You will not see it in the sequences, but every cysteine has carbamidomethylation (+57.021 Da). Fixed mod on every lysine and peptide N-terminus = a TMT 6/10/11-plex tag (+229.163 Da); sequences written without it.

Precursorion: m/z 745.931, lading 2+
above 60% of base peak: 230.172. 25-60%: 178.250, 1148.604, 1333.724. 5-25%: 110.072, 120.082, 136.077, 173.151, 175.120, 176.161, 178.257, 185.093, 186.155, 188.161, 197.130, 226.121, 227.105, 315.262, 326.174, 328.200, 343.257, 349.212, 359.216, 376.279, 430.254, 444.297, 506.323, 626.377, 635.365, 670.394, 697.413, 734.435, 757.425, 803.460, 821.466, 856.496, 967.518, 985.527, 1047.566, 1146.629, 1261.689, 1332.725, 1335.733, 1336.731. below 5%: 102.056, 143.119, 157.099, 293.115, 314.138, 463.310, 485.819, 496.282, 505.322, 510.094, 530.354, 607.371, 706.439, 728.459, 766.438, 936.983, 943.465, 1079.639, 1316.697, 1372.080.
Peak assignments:
y1 +R: 175.12
y4 +VAV: 444.30
y6 +PE: 670.39
y7 +S: 757.43
y8 +V: 856.50
y10 +YE: 1148.60
b1 +L: 343.26
b2 +Y: 506.32
b3 +E: 635.37
b4 +V: 734.44
b5 +S: 821.47
b7 +PE: 1047.57
b8 +V: 1146.63
y3-17: 328.20
b5-18: 803.46
a1: 315.26
a3: 607.37
a4: 706.44
internal SPE: 314.14
internal PEV: 326.17
internal PEVAV: 496.28
immonium E: 102.06
immonium Y: 136.08
whole tag: 230.17
Sequence: LYEVSPEVAVR (very strong)
Theoretical neutral mass: 1489.8343 Da | Explained intensity: 50% | Order not fixed by the main ion series: P6-E7, A9-V10

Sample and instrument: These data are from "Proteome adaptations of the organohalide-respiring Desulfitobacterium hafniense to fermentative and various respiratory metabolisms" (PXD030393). Sample origin: Desulfitobacterium hafniense DCB-2. Sample details: strain: DCB-2; material: cells; extract: OFF-Gel peptide fraction; fraction: 02. For digestion, trypsin was used. Fragmentation by HCD; spectra measured on Orbitrap Fusion Lumos.